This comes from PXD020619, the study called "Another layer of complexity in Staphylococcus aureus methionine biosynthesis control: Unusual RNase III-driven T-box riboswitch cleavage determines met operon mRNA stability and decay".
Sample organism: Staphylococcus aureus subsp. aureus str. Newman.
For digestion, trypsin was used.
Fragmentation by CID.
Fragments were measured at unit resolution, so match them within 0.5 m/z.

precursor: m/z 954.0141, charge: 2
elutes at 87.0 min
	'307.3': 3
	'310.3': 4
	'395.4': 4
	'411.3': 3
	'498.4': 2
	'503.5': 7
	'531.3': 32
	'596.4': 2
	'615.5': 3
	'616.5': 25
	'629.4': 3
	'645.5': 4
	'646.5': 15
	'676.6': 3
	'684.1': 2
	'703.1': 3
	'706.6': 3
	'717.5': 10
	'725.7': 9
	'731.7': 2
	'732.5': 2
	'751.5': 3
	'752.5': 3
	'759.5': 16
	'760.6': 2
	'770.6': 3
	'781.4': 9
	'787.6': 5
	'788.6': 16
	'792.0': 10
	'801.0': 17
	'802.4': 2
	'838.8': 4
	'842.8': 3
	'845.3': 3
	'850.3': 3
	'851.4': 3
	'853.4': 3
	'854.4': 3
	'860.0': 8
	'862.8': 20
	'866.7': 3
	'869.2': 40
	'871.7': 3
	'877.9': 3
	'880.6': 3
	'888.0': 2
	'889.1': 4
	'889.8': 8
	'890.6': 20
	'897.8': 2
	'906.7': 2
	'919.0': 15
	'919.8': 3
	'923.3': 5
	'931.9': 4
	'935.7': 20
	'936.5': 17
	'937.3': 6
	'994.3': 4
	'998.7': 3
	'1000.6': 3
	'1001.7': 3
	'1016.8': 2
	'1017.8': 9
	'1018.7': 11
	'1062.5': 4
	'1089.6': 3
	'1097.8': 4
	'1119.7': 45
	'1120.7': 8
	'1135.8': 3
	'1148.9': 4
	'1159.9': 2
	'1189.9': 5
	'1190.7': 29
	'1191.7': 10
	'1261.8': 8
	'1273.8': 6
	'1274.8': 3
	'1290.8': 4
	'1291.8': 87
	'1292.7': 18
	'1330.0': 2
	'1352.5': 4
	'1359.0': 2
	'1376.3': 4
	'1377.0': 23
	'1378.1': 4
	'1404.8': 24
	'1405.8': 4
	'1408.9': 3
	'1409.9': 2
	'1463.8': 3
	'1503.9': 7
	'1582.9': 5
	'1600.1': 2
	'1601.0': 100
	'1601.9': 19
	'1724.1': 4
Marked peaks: 1601.0 y14 | 1291.8 y11 | 1119.7 y9 | 869.2 y15++ | 531.3 y4 | 1190.7 y10 | 616.5 b6 | 1404.8 y12 | 1377.0 b13 | 890.6 y7 | 1601.9 y14 iso1 | 1292.7 y11 iso1 | 801.0 y14++ | 759.5 y6 | 788.6 b8 | 646.5 y5 | 1018.7 y8 | 792.0 y14-H2O++ | 1191.7 y10 iso1 | 717.5 b7 | 1017.8 b10 | 1261.8 b12 | 1120.7 y9 iso1 | 889.8 b9 | 503.5 b5 | 1503.9 y13 | 1273.8 y11-H2O | 1582.9 y14-H2O | 1405.8 y12 iso1 | 1378.1 b13 iso1 | 1148.9 b11 | 1463.8 b14 | 770.6 b8-H2O | 307.3 b3 | 871.7 b9-H2O | 629.4 y5-NH3 | 760.6 y6 iso1 | 1359.0 b13-H2O
Likeliest peptide: LGK[Label:13C(6)15N(2)]PVITATQMLDSMQR[Label:13C(6)15N(4)], 0.99
Molecular formula: C68[13C]12H141N17[15N]6O25S2; Error: +0.1 ppm; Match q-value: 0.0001; Protein: Pyruvate kinase (pyk, Q99TG5); Species: Staphylococcus aureus; Neutral mass: 1906.014 Da; Order not fixed by the main ion series: L1-G2, M15-R17